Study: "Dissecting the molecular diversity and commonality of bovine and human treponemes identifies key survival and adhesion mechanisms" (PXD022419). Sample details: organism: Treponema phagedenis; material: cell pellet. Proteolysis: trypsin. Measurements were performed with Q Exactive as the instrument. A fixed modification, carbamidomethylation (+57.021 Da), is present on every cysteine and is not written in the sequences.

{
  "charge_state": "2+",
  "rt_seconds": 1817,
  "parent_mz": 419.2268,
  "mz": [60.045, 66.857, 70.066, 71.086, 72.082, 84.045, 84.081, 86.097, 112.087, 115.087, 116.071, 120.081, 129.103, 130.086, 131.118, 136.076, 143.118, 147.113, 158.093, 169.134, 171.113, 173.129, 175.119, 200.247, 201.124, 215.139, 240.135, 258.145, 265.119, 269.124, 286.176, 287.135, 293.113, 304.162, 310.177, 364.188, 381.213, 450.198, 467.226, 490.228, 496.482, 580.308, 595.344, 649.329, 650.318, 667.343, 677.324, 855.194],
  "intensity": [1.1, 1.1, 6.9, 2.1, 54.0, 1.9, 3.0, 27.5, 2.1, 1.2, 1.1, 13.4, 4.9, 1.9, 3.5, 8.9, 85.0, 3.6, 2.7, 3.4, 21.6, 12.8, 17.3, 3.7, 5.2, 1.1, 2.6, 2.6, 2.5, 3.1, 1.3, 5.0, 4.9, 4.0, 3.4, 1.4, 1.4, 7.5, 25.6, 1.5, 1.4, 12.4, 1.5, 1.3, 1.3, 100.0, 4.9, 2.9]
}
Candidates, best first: {"AVSLYER": 0.99}
PTMs: none; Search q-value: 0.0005; Neutral mass: 836.439 Da; Order not shown by the fragments: A1-V2
Fragment matches: 175.119 (y1); 304.162 (y2); 467.226 (y3); 580.308 (y4); 667.343 (y5); 171.113 (b2); 258.145 (b3); 158.093 (y1-NH3); 287.135 (y2-NH3); 450.198 (y3-NH3); 649.329 (y5-H2O); 650.318 (y5-NH3); 240.135 (b3-H2O); 143.118 (a2); 173.129 (internal SL-CO); 201.124 (internal SL); 265.119 (internal YE-CO); 293.113 (internal YE); 364.188 (internal SLY); 60.045 (imm(S)); 72.082 (imm(V)); 84.045 (imm(E-H2O)); 86.097 (imm(L/I)); 112.087 (imm(R-NH3)); 136.076 (imm(Y))